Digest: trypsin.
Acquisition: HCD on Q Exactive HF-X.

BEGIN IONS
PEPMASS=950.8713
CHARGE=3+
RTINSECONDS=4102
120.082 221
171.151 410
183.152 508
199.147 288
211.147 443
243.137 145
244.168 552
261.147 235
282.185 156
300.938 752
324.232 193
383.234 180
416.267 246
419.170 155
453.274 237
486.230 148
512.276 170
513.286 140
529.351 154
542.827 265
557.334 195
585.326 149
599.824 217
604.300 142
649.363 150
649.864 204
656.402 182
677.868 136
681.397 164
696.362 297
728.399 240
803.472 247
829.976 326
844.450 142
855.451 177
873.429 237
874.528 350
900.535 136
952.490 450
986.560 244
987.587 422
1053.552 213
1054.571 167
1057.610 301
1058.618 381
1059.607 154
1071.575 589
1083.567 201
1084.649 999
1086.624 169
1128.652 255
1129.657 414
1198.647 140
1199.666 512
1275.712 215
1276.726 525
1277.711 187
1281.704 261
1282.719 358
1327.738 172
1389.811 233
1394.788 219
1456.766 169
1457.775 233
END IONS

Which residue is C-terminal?
K = lysine.

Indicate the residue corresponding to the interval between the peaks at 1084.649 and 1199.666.
The difference is 115.017, which corresponds to aspartate (D), residue mass 115.027.

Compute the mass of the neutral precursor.
That works out to 2849.592 Da: (m/z − 1.00728) × 3.

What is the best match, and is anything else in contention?
VVPIHYNTFPLIEQDPIAFVEALPK (very high, 99%)

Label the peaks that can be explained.
immonium F = 120.082 | a2+ = 171.151 | b2+ = 199.147 | y2+ = 244.168 | internal PIA = 282.185 | internal PLI = 324.232 | internal PLIE = 453.274 | y10++ = 542.827 | y5+ = 557.334 | y6+ = 656.402 | internal PLIEQD = 696.362 | y7+ = 803.472 | y9+ = 987.587 | b9-H2O+ = 1053.552 | b9+ = 1071.575 | y10+ = 1084.649 | y11+ = 1199.666 | b11+ = 1281.704 | y12+ = 1327.738 | b12+ = 1394.788 | y13+ = 1456.766 | y13+ isotope = 1457.775

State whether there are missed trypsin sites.
Zero.

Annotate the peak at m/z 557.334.
Identity of m/z 557.334: y5+ - the last 5 residues (EALPK), charge 1+.

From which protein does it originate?
UPF0173 metal-dependent hydrolase CKN69_12345 (CKN69_12345, A0A5F0MD53, Carnobacterium divergens), residues 188 to 212 (other genes whose proteins hold it: 1).